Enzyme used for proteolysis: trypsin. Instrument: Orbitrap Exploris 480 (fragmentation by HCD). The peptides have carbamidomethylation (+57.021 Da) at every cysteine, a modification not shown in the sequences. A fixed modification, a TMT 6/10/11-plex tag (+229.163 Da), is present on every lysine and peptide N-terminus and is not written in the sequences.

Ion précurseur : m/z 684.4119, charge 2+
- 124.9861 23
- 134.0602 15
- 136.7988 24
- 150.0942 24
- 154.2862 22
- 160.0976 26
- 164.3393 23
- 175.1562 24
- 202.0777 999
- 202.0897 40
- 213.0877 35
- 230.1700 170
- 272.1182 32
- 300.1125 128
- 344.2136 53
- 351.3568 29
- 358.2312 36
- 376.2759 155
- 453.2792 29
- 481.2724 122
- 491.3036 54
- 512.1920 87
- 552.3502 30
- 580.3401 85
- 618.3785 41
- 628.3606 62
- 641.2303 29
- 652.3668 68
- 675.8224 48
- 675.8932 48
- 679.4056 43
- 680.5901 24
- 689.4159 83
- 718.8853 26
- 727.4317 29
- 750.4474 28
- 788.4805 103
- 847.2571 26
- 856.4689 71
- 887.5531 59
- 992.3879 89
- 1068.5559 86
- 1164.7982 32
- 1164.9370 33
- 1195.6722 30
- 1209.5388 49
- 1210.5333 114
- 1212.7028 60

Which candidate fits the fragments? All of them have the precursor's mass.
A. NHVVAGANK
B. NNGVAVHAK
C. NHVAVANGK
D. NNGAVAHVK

A fits best.

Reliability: near certain, 99%
Assignments:
* 230.17 = cleaved tag
* 344.21 = b1
* 376.28 = y1
* 453.28 = a2
* 481.27 = b2
* 552.35 = a3
* 580.34 = b3
* 618.38 = y4
* 675.89 = parent-NH3 2+
* 679.41 = b4
* 689.42 = y5
* 750.45 = b5
* 788.48 = y6
* 887.55 = y7